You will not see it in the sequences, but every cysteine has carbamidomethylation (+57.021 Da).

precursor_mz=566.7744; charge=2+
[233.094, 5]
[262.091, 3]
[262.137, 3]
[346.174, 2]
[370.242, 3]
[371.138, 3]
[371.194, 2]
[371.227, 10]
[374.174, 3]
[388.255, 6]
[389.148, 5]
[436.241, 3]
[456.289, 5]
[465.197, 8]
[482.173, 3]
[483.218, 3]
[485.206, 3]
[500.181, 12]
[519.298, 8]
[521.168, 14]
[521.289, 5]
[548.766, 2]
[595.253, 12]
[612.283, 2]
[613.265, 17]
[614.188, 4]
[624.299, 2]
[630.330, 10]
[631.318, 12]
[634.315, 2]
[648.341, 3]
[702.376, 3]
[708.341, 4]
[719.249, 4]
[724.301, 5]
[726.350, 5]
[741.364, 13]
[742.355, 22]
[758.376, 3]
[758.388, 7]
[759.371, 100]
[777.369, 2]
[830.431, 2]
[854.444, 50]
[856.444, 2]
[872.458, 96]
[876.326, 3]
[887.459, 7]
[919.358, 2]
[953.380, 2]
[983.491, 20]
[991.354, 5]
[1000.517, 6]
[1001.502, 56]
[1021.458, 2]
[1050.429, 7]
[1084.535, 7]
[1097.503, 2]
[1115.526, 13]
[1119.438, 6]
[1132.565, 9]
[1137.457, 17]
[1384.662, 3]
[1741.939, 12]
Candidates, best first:
  MELQ(-nh3)EMQLK (weak, 45%)
  MEIQ(-nh3)EMQLK (weak, 45%)
Annotation for the leading candidate:
[233.094, 5] a(2)
[262.091, 3] none
[262.137, 3] none
[346.174, 2] none
[370.242, 3] none
[371.138, 3] internal-EMQ-H2O
[371.194, 2] none
[371.227, 10] y(3)-NH3
[374.174, 3] b(3)
[388.255, 6] y(3)
[389.148, 5] internal-EMQ
[436.241, 3] none
[456.289, 5] none
[465.197, 8] none
[482.173, 3] none
[483.218, 3] none
[485.206, 3] b(4)
[500.181, 12] internal-Q(-nh3)EMQ
[519.298, 8] y(4)
[521.168, 14] none
[521.289, 5] none
[548.766, 2] none
[595.253, 12] none
[612.283, 2] none
[613.265, 17] none
[614.188, 4] none
[624.299, 2] none
[630.330, 10] y(5)-H2O
[631.318, 12] y(5)-NH3
[634.315, 2] none
[648.341, 3] y(5)
[702.376, 3] none
[708.341, 4] none
[719.249, 4] none
[724.301, 5] none
[726.350, 5] none
[741.364, 13] y(6)-H2O
[742.355, 22] y(6)-NH3
[758.376, 3] none
[758.388, 7] none
[759.371, 100] y(6)
[777.369, 2] none
[830.431, 2] none
[854.444, 50] y(7)-H2O
[856.444, 2] none
[872.458, 96] y(7)
[876.326, 3] none
[887.459, 7] none
[919.358, 2] none
[953.380, 2] none
[983.491, 20] y(8)-H2O
[991.354, 5] none
[1000.517, 6] none
[1001.502, 56] y(8)
[1021.458, 2] none
[1050.429, 7] none
[1084.535, 7] none
[1097.503, 2] none
[1115.526, 13] none
[1119.438, 6] none
[1132.565, 9] none
[1137.457, 17] none
[1384.662, 3] none
[1741.939, 12] none

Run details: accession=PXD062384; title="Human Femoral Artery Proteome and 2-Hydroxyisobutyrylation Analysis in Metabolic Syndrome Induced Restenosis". Source species: Homo sapiens. Proteins were cut into peptides with trypsin. MS used: timsTOF Pro. Fragment peaks have been charge-reduced to 1+ wherever their charge could be determined.